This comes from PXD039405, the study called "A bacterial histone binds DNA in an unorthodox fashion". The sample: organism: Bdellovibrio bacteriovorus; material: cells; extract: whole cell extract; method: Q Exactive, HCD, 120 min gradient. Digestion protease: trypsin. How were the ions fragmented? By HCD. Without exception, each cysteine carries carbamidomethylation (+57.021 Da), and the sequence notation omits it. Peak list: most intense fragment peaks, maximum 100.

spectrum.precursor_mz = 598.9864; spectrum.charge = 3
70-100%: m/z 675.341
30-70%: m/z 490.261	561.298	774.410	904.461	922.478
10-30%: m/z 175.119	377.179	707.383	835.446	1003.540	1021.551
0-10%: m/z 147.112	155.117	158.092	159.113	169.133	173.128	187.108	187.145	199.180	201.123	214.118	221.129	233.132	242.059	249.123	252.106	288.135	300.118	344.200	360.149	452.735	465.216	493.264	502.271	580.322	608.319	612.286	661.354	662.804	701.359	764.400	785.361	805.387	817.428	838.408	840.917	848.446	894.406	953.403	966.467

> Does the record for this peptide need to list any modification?
None.

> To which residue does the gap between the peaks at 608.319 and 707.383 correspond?
The match is valine (V): gap 99.064, residue mass 99.068.

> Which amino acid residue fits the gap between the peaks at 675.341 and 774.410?
Measured gap 99.069 versus residue mass 99.068: a match to valine (V).

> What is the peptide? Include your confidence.
VSGGLHGVGASVVNALSDR
Estimated probability: 0.99

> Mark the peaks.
{"y1-NH3": 158.092, "a2": 159.113, "internal LS-CO": 173.128, "y1": 175.119, "b2": 187.108, "internal LS": 201.123, "internal VN": 214.118, "y3-NH3": 360.149, "y3": 377.179, "b11-H2O++": 452.735, "y4": 490.261, "b12-H2O++": 502.271, "y5": 561.298, "a7": 580.322, "b7": 608.319, "y6": 675.341, "b8": 707.383, "b9": 764.400, "y7": 774.410, "b10-H2O": 817.428, "b10": 835.446, "y18++": 848.446, "b11-H2O": 904.461, "b11": 922.478, "b12-H2O": 1003.540, "b12": 1021.551}

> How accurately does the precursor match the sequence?
Theoretical m/z = 598.9867, thus error = -0.6 ppm.

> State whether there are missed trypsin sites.
Missed sites: 0.